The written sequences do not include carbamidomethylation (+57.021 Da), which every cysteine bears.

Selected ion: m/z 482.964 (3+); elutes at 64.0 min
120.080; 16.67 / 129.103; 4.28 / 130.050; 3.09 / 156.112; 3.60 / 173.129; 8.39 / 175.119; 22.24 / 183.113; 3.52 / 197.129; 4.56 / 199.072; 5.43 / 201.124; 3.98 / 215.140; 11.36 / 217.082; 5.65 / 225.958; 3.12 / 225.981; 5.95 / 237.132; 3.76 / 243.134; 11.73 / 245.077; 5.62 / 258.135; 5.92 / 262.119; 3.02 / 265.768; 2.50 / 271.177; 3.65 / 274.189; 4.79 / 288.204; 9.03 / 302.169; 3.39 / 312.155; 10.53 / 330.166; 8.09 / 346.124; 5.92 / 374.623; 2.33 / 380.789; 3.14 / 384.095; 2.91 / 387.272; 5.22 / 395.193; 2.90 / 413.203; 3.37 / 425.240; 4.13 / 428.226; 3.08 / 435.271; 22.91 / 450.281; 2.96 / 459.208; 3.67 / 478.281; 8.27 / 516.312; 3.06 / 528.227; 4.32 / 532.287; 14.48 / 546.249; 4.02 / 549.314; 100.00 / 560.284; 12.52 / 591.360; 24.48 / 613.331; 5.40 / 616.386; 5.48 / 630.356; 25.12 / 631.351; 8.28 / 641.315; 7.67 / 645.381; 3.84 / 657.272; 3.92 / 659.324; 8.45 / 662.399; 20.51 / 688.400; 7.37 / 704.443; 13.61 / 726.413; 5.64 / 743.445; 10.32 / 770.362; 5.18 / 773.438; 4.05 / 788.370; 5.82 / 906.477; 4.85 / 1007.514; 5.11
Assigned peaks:
m/z 175.119: y1
m/z 274.189: y2
m/z 387.272: y3
m/z 516.312: y4
m/z 630.356: y5
m/z 743.445: y6
m/z 237.132: b2
m/z 478.281: b5
m/z 591.360: b6
m/z 704.443: b7
m/z 613.331: y5-NH3
m/z 726.413: y6-NH3
m/z 450.281: a5
Proposed sequence: VHGALLILNELVR
P(correct): 99%
PTMs: none
Matched intensity: 24%
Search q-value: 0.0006
Neutral mass: 1445.870 Da
Order not shown by the fragments: V1-H2, G3-L5
Likely interfering peptide: LESLTDEINFLR [z=3] - b2 243.134, y2 288.204, b3 330.166, y3 435.271, y4 549.314, b6 659.324, y5 662.399, b7 788.370, y8 1007.514

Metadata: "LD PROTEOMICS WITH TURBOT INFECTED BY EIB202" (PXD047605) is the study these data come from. Organism(s): Scophthalmus maximus. The sample: material: liver lipid droplets; time: 48 hours post-injection; treatment: PBS injection (control). The digesting enzyme was trypsin. Instrument and fragmentation method: Q Exactive HF, HCD.